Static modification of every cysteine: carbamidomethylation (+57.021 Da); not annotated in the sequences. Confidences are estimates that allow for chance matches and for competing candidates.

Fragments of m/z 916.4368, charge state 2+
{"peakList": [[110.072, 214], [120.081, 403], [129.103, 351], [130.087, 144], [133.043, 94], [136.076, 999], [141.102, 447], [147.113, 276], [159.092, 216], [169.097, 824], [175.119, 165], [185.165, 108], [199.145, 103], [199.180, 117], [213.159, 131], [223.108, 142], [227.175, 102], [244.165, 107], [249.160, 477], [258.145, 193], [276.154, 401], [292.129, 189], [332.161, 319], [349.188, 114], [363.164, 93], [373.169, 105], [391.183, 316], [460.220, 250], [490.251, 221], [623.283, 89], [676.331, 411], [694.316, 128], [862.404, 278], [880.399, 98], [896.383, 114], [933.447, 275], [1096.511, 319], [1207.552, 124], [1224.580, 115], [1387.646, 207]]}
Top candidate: LYPAYQYAWWVDEK (near certain)
Modifications: none
Calculated mass: 1830.8617 Da
Intensity explained: 77%
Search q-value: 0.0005
Peak annotations: 147.113: y(1) | 276.154: y(2) | 391.183: y(3) | 490.251: y(4) | 676.331: y(5) | 862.404: y(6) | 933.447: y(7) | 1096.511: y(8) | 1224.580: y(9) | 694.316: y(10)^2 | 129.103: y(1)-H2O | 130.087: y(1)-NH3 | 258.145: y(2)-H2O | 373.169: y(3)-H2O | 1207.552: y(9)-NH3 | 249.160: a(2) | 141.102: int(PA-CO) | 169.097: int(PA) | 292.129: int(YQ) | 332.161: int(YPA) | 363.164: int(AYQ) | 460.220: int(PAYQ) | 623.283: int(PAYQY) | 136.076: imm(Y) | 159.092: imm(W)

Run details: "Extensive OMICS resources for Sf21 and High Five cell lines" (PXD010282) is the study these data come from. Organisms in this study: Spodoptera frugiperda and Trichoplusia ni. Experimental condition: strain: Sf21; material: cells; extract: tryptic peptides, high pH reversed-phase prefractionated; method: MaxQuant Andromeda peak list, HCD FTMS. Digestion protease: trypsin. Where isotope peaks gave a fragment's charge, it was converted to its singly charged m/z.